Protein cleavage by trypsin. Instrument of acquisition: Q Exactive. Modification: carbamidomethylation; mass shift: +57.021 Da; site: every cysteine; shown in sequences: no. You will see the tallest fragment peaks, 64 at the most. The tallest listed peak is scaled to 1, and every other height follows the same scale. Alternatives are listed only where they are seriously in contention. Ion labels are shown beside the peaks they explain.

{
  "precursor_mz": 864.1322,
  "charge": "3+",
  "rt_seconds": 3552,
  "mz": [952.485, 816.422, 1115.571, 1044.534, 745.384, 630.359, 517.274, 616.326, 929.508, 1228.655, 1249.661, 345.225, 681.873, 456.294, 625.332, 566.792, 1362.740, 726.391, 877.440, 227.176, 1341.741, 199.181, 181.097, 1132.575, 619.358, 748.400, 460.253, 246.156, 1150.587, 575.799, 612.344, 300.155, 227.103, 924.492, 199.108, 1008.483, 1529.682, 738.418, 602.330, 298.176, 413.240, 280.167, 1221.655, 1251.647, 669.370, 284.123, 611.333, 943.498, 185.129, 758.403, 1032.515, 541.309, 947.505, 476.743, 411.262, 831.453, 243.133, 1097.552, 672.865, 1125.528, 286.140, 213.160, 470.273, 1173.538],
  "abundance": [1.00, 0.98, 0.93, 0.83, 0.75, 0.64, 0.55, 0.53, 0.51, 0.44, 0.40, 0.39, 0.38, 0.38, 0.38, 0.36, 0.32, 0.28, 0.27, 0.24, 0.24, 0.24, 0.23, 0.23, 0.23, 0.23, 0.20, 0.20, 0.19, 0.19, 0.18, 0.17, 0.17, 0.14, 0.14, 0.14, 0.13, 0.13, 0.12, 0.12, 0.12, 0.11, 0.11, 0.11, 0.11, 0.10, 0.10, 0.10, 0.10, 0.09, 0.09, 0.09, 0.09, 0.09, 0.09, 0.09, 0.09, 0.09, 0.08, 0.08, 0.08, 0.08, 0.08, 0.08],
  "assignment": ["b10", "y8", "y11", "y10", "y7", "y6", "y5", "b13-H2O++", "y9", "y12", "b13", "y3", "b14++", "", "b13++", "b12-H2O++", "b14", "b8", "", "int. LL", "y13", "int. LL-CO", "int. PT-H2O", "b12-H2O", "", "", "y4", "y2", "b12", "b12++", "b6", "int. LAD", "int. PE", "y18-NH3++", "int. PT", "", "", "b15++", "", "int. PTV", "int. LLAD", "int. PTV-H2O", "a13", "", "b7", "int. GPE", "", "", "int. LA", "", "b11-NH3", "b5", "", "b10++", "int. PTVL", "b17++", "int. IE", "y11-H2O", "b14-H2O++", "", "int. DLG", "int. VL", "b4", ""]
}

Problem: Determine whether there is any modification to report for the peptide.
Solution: No modifications to list.

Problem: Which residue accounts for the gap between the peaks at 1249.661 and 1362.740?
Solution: With a residue mass of 113.084, leucine or isoleucine (L/I) matches the gap of 113.079.

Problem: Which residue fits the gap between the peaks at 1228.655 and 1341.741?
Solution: The separation is 113.086, consistent with leucine or isoleucine (L/I) at residue mass 113.084.

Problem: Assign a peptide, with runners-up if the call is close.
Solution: ARIEAAGGPEPTVLLADLADLGDVAR
ID confidence: almost certain
Other contenders: none in contention

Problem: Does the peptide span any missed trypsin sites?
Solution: Yes; the enzyme missed 1, after R2.

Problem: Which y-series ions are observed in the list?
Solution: y2, y3, y4, y5, y6, y7, y8, y9, y10, y11, y12 and y13.

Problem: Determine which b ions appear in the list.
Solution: b4, b5, b6, b7, b8, b10, b12, b13, b14, b15 and b17.

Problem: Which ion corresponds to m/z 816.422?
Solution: m/z 816.422 = y8; the last 8 residues (ADLGDVAR), charge 1+.